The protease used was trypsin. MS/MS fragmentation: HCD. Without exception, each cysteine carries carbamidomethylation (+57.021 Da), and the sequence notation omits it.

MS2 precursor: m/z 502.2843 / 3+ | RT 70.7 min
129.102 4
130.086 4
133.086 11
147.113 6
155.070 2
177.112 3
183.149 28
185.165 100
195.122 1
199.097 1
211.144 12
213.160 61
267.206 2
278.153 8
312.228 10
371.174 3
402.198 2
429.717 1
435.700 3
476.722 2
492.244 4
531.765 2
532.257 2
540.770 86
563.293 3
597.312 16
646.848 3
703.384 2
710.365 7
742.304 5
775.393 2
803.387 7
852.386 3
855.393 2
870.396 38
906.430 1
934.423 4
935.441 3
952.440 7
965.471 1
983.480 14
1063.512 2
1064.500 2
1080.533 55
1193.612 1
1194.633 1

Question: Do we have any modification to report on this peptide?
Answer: Nope.

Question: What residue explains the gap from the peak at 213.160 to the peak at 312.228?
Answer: The distance between the peaks is 99.068, which fits the residue mass of valine (V), 99.068.

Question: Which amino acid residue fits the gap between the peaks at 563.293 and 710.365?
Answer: The gap amounts to 147.072; the matching residue is phenylalanine (F) at residue mass 147.068.

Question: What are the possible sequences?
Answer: VLVIPICFREMK
Confidence: 0.99

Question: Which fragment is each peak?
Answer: 147.11: y1+; 278.15: y2+; 563.29: y4+; 710.37: y5+; 870.40: y6+; 435.70: y6++; 983.48: y7+; 492.24: y7++; 1080.53: y8+; 540.77: y8++; 1193.61: y9+; 597.31: y9++; 646.85: y10++; 703.38: y11++; 213.16: b2+; 312.23: b3+; 129.10: y1-H2O+; 130.09: y1-NH3+; 852.39: y6-H2O+; 965.47: y7-H2O+; 1063.51: y8-NH3+; 531.77: y8-H2O++; 532.26: y8-NH3++; 185.17: a2+; 183.15: int(IP-CO); 211.14: int(IP); 371.17: int(PIC); 803.39: int(PICFRE)

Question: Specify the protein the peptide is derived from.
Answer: Leucine-rich repeat and calponin homology domain-containing protein 1 (LRCH1, Q9Y2L9), residues 245 to 256.